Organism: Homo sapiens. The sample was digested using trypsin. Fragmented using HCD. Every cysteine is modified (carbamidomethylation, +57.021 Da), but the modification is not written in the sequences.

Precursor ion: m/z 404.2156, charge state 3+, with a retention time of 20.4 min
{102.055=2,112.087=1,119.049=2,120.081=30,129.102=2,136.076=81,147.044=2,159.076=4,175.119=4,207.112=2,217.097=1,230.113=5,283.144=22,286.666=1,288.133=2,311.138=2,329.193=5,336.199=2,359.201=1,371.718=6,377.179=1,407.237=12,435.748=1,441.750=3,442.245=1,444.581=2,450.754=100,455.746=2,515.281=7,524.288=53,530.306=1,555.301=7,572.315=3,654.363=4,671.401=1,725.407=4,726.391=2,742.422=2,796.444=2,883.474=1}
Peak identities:
175.119	y1+
329.193	y3+
286.666	y5++
671.401	y6+
336.199	y6++
742.422	y7+
371.718	y7++
407.237	y8++
450.754	y9++
524.288	y10++
311.138	b2+
555.301	y5-NH3+
654.363	y6-NH3+
725.407	y7-NH3+
796.444	y8-NH3+
883.474	y9-NH3+
441.750	y9-H2O++
442.245	y9-NH3++
515.281	y10-H2O++
283.144	a2+
159.076	int. SA
230.113	int. SAA
377.179	int. FSAA
112.087	R-NH3 immonium
120.081	F immonium
136.076	Y immonium
Match: YFSAAVSRPGR 99%
Elemental formula: C54H83N17O15
Monoisotopic mass: 1209.6255 Da
Precursor error: -0.4 ppm
Organism: Homo sapiens
Neutral mass: 1209.625 Da